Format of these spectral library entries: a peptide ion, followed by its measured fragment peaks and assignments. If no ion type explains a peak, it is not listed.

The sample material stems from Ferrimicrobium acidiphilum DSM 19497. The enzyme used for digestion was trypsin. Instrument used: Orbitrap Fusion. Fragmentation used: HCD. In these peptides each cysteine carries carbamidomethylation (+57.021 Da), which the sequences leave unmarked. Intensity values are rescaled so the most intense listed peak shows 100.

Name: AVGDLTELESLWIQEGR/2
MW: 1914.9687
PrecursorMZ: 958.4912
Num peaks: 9
489.24 33 y4
602.33 36 y5
788.41 94 y6
901.49 30 y7
988.53 96 y8
1117.57 100 y9
1230.64 98 y10
1359.70 100 y11
1460.74 99 y12
Est. probability: 99%

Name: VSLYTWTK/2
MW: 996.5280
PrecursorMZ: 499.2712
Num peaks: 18
136.08 7 Imm-Y
147.11 7 y1
159.09 7 Imm-W
159.11 36 a2
187.11 26 b2
230.15 6 y2-H2O
248.16 15 y2
282.18 10 b3-H2O
364.19 5 internal-SLY
434.24 25 y3
535.29 39 y4
680.34 5 y5-H2O
698.35 67 y5
793.42 6 y6-H2O
811.44 64 y6
880.46 10 y7-H2O
881.44 6 y7-NH3
898.47 100 y7
Est. probability: 99%

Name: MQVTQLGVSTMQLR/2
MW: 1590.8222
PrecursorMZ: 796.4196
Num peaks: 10
260.11 47 b2
311.17 13 internal-QVT-H2O
329.18 11 internal-QVT
648.35 13 y5
735.38 23 y6
891.48 100 y8
1004.56 61 y9
1132.63 26 y10
1233.67 61 y11
1332.73 49 y12
Est. probability: 99%